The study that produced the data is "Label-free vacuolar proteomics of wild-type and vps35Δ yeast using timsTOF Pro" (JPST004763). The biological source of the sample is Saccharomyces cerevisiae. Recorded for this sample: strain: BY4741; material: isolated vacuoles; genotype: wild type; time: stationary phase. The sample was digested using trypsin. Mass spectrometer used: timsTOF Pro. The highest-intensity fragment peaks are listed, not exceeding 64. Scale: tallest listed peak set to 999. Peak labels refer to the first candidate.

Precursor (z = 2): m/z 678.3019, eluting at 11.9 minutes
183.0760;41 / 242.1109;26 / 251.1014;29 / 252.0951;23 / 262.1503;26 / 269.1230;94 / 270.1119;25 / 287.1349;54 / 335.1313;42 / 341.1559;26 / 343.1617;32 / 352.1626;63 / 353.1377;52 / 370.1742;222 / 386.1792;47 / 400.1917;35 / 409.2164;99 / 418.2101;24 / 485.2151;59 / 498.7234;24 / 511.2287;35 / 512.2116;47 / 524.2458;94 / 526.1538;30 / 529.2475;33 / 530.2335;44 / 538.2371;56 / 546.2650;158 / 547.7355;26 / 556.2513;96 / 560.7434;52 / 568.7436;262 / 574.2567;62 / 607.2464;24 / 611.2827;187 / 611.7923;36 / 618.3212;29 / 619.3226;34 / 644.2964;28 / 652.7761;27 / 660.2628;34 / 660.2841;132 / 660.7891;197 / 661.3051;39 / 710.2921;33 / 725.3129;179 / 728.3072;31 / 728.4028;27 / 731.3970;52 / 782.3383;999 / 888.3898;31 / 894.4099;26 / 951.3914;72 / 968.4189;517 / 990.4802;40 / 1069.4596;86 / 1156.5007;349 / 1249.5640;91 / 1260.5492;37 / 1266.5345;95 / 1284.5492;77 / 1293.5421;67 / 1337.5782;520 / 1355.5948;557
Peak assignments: 183.0760: b2-NH3, 262.1503: y2, 269.1230: b3-H2O, 270.1119: b3-NH3, 287.1349: b3, 370.1742: b4-H2O, 409.2164: y3, 524.2458: y4, 546.2650: a5, 556.2513: b5-H2O, 574.2567: b5, 611.2827: y5, 725.3129: y6, 728.3072: b7-NH3, 782.3383: y7, 951.3914: y8-NH3, 968.4189: y8, 1069.4596: y9, 1156.5007: y10, 1266.5345: y11-H2O, 1284.5492: y11, 1355.5948: precursor
Hits:
  AQSTWGNSDFSR (99%)
Theoretical neutral mass: 1354.5902 Da; Precursor error: -0.7 ppm; Explained intensity: 62%; Bond coverage: 10 of 11; Order taken from the database: S11-R12